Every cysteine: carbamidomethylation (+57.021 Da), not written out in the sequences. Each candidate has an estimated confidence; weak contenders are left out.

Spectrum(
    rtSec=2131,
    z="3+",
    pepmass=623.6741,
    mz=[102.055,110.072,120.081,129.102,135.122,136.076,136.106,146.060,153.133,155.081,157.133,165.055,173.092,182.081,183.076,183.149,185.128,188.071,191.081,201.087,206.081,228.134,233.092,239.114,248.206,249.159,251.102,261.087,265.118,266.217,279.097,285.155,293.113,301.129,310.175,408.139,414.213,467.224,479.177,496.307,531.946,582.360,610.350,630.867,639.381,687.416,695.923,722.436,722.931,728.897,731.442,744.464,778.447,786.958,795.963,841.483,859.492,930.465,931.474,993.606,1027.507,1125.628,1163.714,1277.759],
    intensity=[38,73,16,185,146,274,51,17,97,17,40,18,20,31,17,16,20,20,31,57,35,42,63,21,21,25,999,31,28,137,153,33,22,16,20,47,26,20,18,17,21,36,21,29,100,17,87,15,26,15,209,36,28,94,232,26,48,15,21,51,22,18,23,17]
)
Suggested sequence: DYEALNGLK[Label:13C(6)]DK[Label:13C(6)]NTELK[Label:13C(6)] (confidence 99%)
Mods: a heavy SILAC label on K9, a heavy SILAC label on K11 and a heavy SILAC label on K16; Calculated monoisotopic mass: 1868.0025 Da; Intensity explained: 81%; Taxon: Mus musculus
Peak assignments: 153.133 y1 +K[Label:13C(6)]; 266.217 y2 +L; 496.307 y4 +TE; 610.350 y5 +N; 744.464 y6 +K[Label:13C(6)]; 859.492 y7 +D; 993.606 y8 +K[Label:13C(6)]; 1163.714 y10 +GL; 582.360 y10 2+; 1277.759 y11 +N; 639.381 y11 2+; 695.923 y12 2+ +L; 731.442 y13 2+ +A; 795.963 y14 2+ +E; 279.097 b2 +DY; 408.139 b3 +E; 479.177 b4 +A; 135.122 y1-H2O; 136.106 y1-NH3; 248.206 y2-H2O; 841.483 y7-H2O; 630.867 y11-NH3 2+; 687.416 y12-NH3 2+; 722.436 y13-H2O 2+; 722.931 y13-NH3 2+; 786.958 y14-H2O 2+; 261.087 b2-H2O; 251.102 a2; 157.133 int(AL-CO); 173.092 int(EA-CO); 183.076 int(EA-H2O); 185.128 int(AL); 201.087 int(EA); 228.134 int(LN); 265.118 int(YE-CO); 285.155 int(LNG); 293.113 int(YE); 102.055 immonium E; 136.076 immonium Y

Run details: Origin (species): Mus musculus. Sample conditions: treatment: pulsed SILAC heavy lysine diet. The protein sample was treated with trypsin for digestion. Precursors were fragmented using HCD.